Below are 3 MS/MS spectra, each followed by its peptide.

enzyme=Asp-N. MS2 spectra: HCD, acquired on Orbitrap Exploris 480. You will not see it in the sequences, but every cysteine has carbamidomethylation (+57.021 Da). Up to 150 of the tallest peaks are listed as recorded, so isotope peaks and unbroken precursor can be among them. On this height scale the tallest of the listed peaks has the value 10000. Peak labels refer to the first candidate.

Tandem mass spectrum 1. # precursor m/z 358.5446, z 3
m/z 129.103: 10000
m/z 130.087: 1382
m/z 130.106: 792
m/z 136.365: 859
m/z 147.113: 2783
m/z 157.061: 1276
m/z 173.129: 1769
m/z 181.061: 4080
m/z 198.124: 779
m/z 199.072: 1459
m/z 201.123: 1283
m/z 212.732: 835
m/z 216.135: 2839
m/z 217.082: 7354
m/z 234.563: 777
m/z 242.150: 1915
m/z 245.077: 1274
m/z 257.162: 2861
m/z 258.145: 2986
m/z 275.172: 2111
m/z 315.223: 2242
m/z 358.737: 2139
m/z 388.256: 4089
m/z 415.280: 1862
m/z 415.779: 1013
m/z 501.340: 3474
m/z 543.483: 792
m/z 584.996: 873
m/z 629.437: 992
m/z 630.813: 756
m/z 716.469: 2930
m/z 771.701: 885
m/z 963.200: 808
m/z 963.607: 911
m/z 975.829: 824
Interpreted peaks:
147.113 y1
275.172 y2
388.256 y3
501.340 y4
629.437 y5
315.223 y5²⁺
716.469 y6
415.280 y7²⁺
245.077 b2
129.103 y1-H2O
130.087 y1-NH3
257.162 y2-H2O
258.145 y2-NH3
217.082 a2
173.129 int. LS-CO
198.124 int. SK-H2O
201.123 int. LS
216.135 int. SK
242.150 int. IQ
130.106 y1-H2O+i
415.779 y7²⁺+i
Proposed sequence: DELSKIIQK (confidence 99%)
PTMs: none
Precursor error: -0.8 ppm
Termini: one end was not made by the enzyme
Residues the ladder does not order: D1-E2

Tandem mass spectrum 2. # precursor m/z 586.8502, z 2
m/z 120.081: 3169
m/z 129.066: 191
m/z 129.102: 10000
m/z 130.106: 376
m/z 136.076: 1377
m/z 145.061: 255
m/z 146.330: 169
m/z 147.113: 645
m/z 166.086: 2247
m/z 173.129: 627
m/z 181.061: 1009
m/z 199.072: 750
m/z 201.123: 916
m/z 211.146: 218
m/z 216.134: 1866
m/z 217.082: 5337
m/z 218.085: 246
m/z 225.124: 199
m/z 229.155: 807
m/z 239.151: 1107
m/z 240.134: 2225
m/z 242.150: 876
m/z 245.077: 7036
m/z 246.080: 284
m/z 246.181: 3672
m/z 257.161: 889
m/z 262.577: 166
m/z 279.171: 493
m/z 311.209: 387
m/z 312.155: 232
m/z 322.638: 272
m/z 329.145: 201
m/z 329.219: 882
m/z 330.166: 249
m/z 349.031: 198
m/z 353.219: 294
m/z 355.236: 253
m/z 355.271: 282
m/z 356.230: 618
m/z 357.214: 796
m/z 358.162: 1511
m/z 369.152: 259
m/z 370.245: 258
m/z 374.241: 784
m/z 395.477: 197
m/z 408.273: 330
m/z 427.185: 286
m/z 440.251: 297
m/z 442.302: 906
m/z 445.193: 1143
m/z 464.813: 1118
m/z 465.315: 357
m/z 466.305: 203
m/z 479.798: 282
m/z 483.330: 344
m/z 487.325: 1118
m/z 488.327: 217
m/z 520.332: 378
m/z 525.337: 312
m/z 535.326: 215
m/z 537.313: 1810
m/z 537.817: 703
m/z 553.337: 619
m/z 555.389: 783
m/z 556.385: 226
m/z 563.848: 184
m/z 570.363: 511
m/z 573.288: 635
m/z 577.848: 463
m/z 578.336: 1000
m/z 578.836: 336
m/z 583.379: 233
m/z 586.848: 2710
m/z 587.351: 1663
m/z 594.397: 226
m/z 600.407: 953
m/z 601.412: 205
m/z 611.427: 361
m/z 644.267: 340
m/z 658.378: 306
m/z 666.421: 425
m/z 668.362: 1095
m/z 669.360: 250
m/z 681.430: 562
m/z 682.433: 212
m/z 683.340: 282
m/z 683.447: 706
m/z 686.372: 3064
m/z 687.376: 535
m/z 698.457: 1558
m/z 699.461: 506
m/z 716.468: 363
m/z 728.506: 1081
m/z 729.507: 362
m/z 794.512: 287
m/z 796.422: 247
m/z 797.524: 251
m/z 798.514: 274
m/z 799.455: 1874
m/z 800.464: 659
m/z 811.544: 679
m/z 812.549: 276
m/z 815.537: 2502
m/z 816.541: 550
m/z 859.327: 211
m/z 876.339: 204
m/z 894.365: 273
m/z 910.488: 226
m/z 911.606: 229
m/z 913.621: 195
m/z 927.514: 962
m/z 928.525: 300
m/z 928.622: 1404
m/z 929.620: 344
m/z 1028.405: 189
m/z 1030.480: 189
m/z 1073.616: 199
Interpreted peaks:
246.181 y2
374.241 y3
487.325 y4
600.407 y5
728.506 y6
815.537 y7
408.273 y7²⁺
928.622 y8
464.813 y8²⁺
245.077 b2
358.162 b3
445.193 b4
573.288 b5
686.372 b6
799.455 b7
927.514 b8
229.155 y2-NH3
356.230 y3-H2O
357.214 y3-NH3
583.379 y5-NH3
797.524 y7-H2O
798.514 y7-NH3
520.332 y9-H2O²⁺
427.185 b4-H2O
668.362 b6-H2O
910.488 b8-NH3
217.082 a2
330.166 a3
658.378 a6
577.848 prec-H2O²⁺
578.336 prec-NH3²⁺
586.848 prec²⁺
173.129 int. LS-CO
201.123 int. LS
216.134 int. SK
242.150 int. IQ
257.161 int. QK
311.209 int. LSK-H2O
329.219 int. LSK
355.236 int. IIQ
355.271 int. KII
370.245 int. IQK
442.302 int. LSKI
483.330 int. KIIQ
218.085 a2+i
246.080 b2+i
465.315 y8²⁺+i
488.327 y4+i
578.836 prec-NH3²⁺+i
587.351 prec²⁺+i
601.412 y5+i
669.360 b6-H2O+i
687.376 b6+i
729.507 y6+i
800.464 b7+i
816.541 y7+i
928.525 b8+i
929.620 y8+i
Proposed sequence: DELSKIIQKV (confidence 99%)
PTMs: none
Precursor error: +3.9 ppm
Termini: one end was not made by the enzyme
Residues the ladder does not order: D1-E2, K9-V10

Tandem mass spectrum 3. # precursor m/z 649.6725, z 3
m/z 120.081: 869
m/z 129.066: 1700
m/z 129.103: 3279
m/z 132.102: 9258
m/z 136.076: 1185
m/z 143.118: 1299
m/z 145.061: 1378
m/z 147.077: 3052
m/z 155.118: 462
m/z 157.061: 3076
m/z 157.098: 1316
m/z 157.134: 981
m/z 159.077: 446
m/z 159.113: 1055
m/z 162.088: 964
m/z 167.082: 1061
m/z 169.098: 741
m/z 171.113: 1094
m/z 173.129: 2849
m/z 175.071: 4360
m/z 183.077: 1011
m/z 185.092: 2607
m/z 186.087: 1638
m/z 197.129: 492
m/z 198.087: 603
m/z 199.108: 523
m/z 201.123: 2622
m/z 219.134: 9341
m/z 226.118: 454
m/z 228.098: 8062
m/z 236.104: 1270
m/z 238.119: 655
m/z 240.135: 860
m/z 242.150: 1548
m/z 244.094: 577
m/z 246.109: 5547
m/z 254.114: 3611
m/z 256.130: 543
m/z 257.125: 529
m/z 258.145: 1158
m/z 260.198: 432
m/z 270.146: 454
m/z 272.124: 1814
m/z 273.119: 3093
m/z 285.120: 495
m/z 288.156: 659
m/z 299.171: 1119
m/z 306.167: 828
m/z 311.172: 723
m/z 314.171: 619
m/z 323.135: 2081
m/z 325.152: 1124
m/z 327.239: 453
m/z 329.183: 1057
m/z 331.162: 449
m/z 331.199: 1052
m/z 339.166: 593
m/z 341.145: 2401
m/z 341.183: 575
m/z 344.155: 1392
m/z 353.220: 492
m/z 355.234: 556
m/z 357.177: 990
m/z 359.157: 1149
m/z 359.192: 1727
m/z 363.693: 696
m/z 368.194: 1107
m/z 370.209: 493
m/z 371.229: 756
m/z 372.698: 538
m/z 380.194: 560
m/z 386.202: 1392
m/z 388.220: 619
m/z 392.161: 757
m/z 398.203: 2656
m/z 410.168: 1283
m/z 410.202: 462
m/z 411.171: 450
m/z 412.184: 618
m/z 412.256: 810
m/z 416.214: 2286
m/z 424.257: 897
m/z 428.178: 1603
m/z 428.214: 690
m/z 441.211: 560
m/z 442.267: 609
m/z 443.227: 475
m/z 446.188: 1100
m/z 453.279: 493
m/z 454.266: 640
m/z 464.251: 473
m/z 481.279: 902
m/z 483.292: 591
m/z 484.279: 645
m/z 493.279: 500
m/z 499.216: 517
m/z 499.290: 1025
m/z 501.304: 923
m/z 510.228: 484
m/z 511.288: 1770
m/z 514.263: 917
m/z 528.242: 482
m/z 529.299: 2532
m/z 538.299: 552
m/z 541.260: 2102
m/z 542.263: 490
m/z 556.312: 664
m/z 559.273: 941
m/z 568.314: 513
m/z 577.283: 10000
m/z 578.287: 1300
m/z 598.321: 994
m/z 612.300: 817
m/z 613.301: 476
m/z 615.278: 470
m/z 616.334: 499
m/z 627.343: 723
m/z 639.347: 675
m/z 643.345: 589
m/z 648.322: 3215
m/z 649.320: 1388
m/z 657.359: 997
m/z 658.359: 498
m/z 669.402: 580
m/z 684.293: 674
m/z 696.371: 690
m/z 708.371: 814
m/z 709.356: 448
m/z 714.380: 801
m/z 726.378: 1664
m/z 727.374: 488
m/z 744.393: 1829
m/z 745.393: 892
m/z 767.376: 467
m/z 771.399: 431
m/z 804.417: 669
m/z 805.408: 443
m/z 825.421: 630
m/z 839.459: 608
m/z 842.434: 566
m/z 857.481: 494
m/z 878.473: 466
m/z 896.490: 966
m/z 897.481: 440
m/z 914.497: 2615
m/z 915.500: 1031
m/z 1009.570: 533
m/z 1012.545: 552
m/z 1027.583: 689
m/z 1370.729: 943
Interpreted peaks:
132.102 y1
219.134 y2
306.167 y3
577.283 y6
175.071 b2
246.109 b3
359.192 b4
416.214 b5
529.299 b6
657.359 b7
744.393 b8
857.481 b9
914.497 b10
1027.583 b11
1370.729 b15
201.123 y2-H2O
288.156 y3-H2O
559.273 y6-H2O
157.061 b2-H2O
228.098 b3-H2O
341.183 b4-H2O
398.203 b5-H2O
511.288 b6-H2O
639.347 b7-H2O
726.378 b8-H2O
839.459 b9-H2O
896.490 b10-H2O
1009.570 b11-H2O
147.077 a2
331.199 a4
388.220 a5
501.304 a6
143.118 int. LG-CO
145.061 int. SG
157.098 int. PS-CO
159.077 int. SA
167.082 int. PS-H2O
169.098 int. AP
171.113 int. LG
185.092 int. PS
186.087 int. GQ
238.119 int. APS-H2O
240.135 int. SLG-H2O
242.150 int. LQ
254.114 int. PSS-H2O
256.130 int. APS
257.125 int. GQA
258.145 int. SLG
272.124 int. PSS
273.119 int. SGQ
299.171 int. GLQ
311.172 int. LQS-H2O
329.183 int. LQS
344.155 int. SGQA
355.234 int. ALGL
359.157 int. PSSS
371.229 int. SLGL
386.202 int. GLQS
412.256 int. LGLQ
442.267 int. LQSL
446.188 int. PSSSS
578.287 y6+i
658.359 b7+i
745.393 b8+i
915.500 b10+i
Proposed sequence: SSALGLQSLGLSGQAPSSSSL (confidence 99%)
PTMs: none
Precursor error: +0.0 ppm
Termini: one end was not made by the enzyme
Residues the ladder does not order: S12-A15, P16-S18